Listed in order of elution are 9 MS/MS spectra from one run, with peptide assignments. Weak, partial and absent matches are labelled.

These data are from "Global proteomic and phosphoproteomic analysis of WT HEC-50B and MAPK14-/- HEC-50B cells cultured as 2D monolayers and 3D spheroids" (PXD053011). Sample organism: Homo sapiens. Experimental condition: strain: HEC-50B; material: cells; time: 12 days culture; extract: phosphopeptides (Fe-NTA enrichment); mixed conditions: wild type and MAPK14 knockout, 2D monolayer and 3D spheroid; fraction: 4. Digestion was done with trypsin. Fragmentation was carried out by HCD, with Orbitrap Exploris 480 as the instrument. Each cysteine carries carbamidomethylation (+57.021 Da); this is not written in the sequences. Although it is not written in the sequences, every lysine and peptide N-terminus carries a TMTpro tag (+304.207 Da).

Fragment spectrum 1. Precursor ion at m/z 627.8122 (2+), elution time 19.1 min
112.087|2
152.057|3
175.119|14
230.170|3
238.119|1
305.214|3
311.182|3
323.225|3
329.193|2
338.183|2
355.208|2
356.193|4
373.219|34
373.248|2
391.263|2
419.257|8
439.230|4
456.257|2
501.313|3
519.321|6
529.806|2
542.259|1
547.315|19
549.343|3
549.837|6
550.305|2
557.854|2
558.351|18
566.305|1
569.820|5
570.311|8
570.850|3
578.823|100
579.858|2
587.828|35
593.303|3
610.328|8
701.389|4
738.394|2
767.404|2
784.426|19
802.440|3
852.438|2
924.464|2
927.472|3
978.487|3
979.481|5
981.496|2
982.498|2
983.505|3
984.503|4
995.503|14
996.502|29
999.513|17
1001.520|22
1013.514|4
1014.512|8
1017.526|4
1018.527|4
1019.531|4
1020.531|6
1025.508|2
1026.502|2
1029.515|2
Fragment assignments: 175.119 [y1], 373.219 [y3], 419.257 [b1], 547.315 [b2], 701.389 [b4], 355.208 [y3-H2O], 356.193 [y3-NH3], 456.257 [y4-H3PO4], 610.328 [y6-H3PO4], 738.394 [y7-H3PO4], 784.426 [b5-H3PO4], 391.263 [a1], 519.321 [a2], 578.823 [p-H3PO4^2], 112.087 [imm R-NH3], 305.214 [intact tag]
Putative IDs:
1. NQPGT(+79.97)PTR: high

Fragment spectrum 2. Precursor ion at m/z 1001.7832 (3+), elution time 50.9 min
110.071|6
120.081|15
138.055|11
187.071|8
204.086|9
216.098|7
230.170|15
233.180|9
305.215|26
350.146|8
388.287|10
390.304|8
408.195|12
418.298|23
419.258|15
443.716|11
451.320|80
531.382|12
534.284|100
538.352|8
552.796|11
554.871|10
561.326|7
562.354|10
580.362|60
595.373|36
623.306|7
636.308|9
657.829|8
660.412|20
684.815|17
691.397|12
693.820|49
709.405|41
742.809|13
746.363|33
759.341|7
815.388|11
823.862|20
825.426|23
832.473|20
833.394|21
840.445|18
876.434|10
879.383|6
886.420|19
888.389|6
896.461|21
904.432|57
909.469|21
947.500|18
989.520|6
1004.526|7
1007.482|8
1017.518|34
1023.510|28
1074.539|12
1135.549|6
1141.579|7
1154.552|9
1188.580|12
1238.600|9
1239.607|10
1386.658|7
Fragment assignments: 451.320 [y1], 580.362 [y2], 709.405 [y3], 840.445 [y4], 419.258 [b1], 534.284 [b2], 746.363 [b4], 833.394 [b5], 904.432 [b6], 1017.518 [b7], 1074.539 [b8], 1188.580 [b9], 562.354 [y2-H2O], 691.397 [y3-H2O], 909.469 [y5-H3PO4], 1023.510 [y6-H3PO4], 1238.600 [y8-H3PO4], 815.388 [b5-H2O], 886.420 [b6-H2O], 876.434 [a6], 989.520 [a7], 187.071 [internal GE], 216.098 [internal SQ], 120.081 [imm F], 305.215 [intact tag], 1239.607 [y8-H3PO4 iso1]
Putative IDs:
1. NDPDSALGNGSGEFSQNS(+79.97)MEEK isolated at M+2: fairly high

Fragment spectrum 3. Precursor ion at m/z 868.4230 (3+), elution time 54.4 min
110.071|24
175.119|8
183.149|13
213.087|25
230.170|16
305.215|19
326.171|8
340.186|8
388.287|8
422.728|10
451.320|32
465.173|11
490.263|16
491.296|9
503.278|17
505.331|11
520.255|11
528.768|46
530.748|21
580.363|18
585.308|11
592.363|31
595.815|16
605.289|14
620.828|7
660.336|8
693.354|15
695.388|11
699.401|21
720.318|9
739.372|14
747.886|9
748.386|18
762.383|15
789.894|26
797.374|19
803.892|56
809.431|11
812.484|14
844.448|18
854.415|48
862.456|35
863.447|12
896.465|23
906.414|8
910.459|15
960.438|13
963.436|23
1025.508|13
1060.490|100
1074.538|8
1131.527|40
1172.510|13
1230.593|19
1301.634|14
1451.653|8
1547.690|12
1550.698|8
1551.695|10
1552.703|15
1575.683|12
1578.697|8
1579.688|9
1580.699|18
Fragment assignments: 451.320 [y1], 580.363 [y2], 695.388 [y3], 809.431 [y4], 896.465 [y5], 1025.508 [y6], 797.374 [b4], 910.459 [b5], 503.278 [b2-H3PO4], 699.401 [b4-H3PO4], 812.484 [b5-H3PO4], 1301.634 [p^2], 305.215 [intact tag]
Putative IDs:
1. S(+79.97)EPVINNDNPLESNDEK isolated at M+1: fairly high

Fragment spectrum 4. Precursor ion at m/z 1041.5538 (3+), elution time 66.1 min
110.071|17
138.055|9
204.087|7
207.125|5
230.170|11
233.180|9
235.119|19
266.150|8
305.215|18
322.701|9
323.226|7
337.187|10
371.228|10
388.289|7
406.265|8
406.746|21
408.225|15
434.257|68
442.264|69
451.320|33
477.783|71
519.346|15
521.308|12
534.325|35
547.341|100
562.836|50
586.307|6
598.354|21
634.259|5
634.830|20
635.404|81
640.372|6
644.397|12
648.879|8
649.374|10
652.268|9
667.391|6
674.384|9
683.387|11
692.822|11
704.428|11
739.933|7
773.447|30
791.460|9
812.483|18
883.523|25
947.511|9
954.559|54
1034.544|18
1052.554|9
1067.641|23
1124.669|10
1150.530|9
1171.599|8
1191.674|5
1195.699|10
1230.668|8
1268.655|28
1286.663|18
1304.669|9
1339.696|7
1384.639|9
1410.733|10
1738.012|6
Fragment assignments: 451.320 [y1], 635.404 [y3], 1150.530 [y8], 1384.639 [y10], 692.822 [y10^2], 434.257 [b1], 547.341 [b2], 644.397 [b3], 812.483 [b5], 883.523 [b6], 954.559 [b7], 1067.641 [b8], 1124.669 [b9], 1195.699 [b10], 1738.012 [b16], 704.428 [y4-H3PO4], 791.460 [y5-H3PO4], 1052.554 [y8-H3PO4], 1286.663 [y10-H3PO4], 406.265 [a1], 519.346 [a2], 207.125 [internal PH-CO], 235.119 [internal PH], 266.150 [internal PPA], 337.187 [internal PPAA], 371.228 [internal SLVA], 408.225 [internal PPAAA], 521.308 [internal PPAAAI], 110.071 [imm H], 305.215 [intact tag]
Putative IDs:
1. ELPPAAAIGATSLVAAPHSSSSS(+79.97)PSK isolated at M+1: fairly high
2. ELPPAAAIGATSLVAAPHSSSS(+79.97)SPSK isolated at M+1: very low

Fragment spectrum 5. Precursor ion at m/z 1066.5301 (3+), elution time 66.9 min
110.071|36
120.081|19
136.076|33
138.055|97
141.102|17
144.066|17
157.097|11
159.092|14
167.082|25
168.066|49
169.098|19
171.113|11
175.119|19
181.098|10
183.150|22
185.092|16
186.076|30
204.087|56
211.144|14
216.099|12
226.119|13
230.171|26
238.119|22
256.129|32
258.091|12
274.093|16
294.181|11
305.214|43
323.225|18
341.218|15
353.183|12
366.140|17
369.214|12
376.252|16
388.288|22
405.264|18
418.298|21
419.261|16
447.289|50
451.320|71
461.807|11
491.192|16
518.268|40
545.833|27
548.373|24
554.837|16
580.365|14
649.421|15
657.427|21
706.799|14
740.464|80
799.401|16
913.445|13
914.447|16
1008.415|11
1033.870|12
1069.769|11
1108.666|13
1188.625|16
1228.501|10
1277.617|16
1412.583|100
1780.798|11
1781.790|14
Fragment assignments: 175.119 [y1], 518.268 [y5], 1008.415 [y9], 1228.501 [y11], 1412.583 [y13], 706.799 [y13^2], 1780.798 [y17], 376.252 [b1], 447.289 [b2], 657.427 [b4], 740.464 [b5-H3PO4], 1108.666 [b9-H3PO4], 1188.625 [b9-H2O], 238.119 [internal GTP-H2O], 256.129 [internal GTP], 369.214 [internal PIGT], 136.076 [imm Y], 305.214 [intact tag], 1781.790 [y17 iso1]
Putative IDs:
1. AAPLT(+79.97)PIGTPLPSAIPSGYCSQDGQTGR isolated at M+1: fairly high

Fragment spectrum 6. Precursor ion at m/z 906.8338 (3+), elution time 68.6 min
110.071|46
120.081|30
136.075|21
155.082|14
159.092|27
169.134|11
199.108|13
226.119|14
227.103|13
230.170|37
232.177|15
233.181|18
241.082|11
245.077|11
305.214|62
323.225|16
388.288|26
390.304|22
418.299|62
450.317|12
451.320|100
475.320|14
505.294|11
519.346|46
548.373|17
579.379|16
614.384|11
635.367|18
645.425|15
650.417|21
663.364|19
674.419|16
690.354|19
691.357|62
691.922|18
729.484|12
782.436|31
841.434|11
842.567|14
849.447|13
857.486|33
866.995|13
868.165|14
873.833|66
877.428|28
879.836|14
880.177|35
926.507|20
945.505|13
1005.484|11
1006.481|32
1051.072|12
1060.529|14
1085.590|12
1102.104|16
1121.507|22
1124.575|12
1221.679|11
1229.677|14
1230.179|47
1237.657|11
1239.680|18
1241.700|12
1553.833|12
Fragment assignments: 451.320 [y1], 579.379 [y2], 650.417 [y3], 1124.575 [y7], 1237.657 [y8], 418.299 [b1], 519.346 [b2], 729.484 [b4], 842.567 [b5], 1051.072 [y16-H3PO4^2], 691.922 [b10-H3PO4^2], 390.304 [a1], 873.833 [p-H3PO4^3], 305.214 [intact tag]
Putative IDs:
1. LTPLLS(+79.97)VRESLSEEEAQK isolated at M+1: medium
2. LTPLLSVRES(+79.97)LSEEEAQK isolated at M+1: very low

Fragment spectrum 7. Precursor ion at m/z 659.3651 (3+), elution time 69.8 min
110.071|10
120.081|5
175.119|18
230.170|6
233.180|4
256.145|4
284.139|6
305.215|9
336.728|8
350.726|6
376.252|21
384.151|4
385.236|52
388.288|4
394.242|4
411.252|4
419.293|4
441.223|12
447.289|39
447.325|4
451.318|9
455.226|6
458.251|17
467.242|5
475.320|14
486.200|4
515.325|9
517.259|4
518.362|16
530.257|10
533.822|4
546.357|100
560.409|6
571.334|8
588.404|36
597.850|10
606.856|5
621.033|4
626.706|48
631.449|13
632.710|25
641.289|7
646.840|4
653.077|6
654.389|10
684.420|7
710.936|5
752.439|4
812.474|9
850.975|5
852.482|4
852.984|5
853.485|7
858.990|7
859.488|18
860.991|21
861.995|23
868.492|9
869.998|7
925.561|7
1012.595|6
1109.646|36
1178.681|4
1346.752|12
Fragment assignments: 175.119 [y1], 458.251 [y3], 571.334 [y4], 684.420 [y5], 812.474 [y6], 925.561 [y7], 1012.595 [y8], 1109.646 [y9], 376.252 [b1], 350.726 [b4^2], 646.840 [b9^2], 441.223 [y3-NH3], 1346.752 [y12-H3PO4], 515.325 [b2-NH3], 385.236 [b5-H3PO4^2], 517.259 [b7-H2O^2], 533.822 [b8-H3PO4^2], 597.850 [b9-H3PO4^2], 654.389 [b10-H3PO4^2], 710.936 [b11-H3PO4^2], 626.706 [p-H3PO4^3], 305.215 [intact tag]
Putative IDs:
1. ARPAS(+79.97)PSLQLLPWR: high

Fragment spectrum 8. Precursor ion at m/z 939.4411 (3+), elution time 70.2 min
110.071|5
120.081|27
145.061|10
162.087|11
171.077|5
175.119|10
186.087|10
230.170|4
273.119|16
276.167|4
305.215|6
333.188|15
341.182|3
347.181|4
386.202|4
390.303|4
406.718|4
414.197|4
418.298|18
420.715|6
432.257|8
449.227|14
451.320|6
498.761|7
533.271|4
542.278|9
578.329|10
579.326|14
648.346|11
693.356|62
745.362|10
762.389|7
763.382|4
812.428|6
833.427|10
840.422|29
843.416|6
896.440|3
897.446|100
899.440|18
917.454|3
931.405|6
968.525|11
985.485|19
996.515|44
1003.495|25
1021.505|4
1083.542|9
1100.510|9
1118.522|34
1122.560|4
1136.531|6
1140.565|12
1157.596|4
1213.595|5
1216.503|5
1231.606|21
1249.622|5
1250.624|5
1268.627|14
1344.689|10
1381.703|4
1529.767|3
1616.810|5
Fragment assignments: 451.320 [y1], 418.298 [b1], 578.329 [b2], 693.356 [b3], 840.422 [b4], 897.446 [b5], 390.303 [a1], 812.428 [a4], 110.071 [imm H], 120.081 [imm F], 305.215 [intact tag]
Putative IDs:
1. ICDFGTACDIQTHMT(+79.97)NNK isolated at M+2: low
2. ICDFGTACDIQT(+79.97)HMTNNK isolated at M+2: very low

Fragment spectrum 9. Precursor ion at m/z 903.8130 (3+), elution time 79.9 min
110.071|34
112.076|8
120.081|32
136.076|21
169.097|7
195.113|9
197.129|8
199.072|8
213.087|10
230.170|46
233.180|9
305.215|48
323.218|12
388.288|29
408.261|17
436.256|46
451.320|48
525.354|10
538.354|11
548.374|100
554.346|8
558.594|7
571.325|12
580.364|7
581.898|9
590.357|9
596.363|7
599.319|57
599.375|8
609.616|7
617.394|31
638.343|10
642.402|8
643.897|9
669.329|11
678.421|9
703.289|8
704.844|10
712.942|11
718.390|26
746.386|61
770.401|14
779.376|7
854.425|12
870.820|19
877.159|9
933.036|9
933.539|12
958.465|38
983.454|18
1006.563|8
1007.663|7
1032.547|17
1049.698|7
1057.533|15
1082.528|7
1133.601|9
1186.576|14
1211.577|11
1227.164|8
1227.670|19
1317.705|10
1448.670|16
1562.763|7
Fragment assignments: 451.320 [y1], 548.374 [y2], 436.256 [b1], 599.319 [b2], 746.386 [b3], 958.465 [b5], 1057.533 [b6], 1186.576 [b7], 1448.670 [b9], 617.394 [y3-H3PO4], 1049.698 [y4-H3PO4], 525.354 [y4-H3PO4^2], 581.898 [y5-H3PO4^2], 712.942 [y7-H3PO4^2], 933.036 [y11-H3PO4^2], 1006.563 [y12-H3PO4^2], 408.261 [a1], 571.325 [a2], 718.390 [a3], 870.820 [p-H3PO4^3], 213.087 [internal PD], 703.289 [internal PDVEFD], 120.081 [imm F], 136.076 [imm Y], 305.215 [intact tag], 933.539 [y11-H3PO4^2 iso1]
Putative IDs:
1. MYFPDVEFDIKS(+79.97)PK isolated at M+1: high